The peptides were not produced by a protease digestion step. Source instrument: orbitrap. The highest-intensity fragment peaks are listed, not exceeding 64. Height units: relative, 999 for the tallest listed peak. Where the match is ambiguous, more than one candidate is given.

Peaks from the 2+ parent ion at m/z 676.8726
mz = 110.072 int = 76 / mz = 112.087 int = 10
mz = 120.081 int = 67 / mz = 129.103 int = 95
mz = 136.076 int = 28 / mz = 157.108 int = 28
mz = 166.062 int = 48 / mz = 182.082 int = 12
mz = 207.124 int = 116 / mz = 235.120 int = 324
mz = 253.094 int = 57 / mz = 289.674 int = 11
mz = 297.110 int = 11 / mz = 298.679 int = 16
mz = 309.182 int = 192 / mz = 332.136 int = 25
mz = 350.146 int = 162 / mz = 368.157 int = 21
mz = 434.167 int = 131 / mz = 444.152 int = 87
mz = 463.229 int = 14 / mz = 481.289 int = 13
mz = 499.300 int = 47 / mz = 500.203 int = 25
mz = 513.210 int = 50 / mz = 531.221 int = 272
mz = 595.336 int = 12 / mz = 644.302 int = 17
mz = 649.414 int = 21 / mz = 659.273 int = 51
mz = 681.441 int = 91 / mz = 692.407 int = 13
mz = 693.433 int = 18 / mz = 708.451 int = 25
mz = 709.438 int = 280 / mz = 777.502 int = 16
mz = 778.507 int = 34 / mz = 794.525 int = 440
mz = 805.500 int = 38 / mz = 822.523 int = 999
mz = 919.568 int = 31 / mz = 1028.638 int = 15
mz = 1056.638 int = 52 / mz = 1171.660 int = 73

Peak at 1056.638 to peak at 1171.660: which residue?
For a gap of 115.022, the match is aspartate (D), with residue mass 115.027.

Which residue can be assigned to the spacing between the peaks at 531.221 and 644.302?
Observed 113.081, residue mass 113.084, matched to leucine or isoleucine (L/I).

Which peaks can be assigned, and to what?
y(1) (182.08) | y(2) (297.11) | y(3) (434.17) | y(4) (531.22) | y(5) (644.30) | b(4) (499.30) | b(5)++ (298.68) | b(6) (709.44) | b(7) (822.52) | b(8) (919.57) | b(9) (1056.64) | b(10) (1171.66) | y(4)-H2O (513.21) | b(4)-H2O (481.29) | b(5)-H2O++ (289.67) | b(6)-NH3 (692.41) | b(7)-NH3 (805.50) | a(6) (681.44) | a(7) (794.53) | a(9) (1028.64) | internal PH-CO (207.12) | internal PH (235.12) | internal HD (253.09) | internal PHD (350.15) | internal LPHD (463.23) | imm H (110.07) | imm R-NH3 (112.09) | imm Y (136.08)

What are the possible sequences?
RQITPILPHDY
Match probability: 99%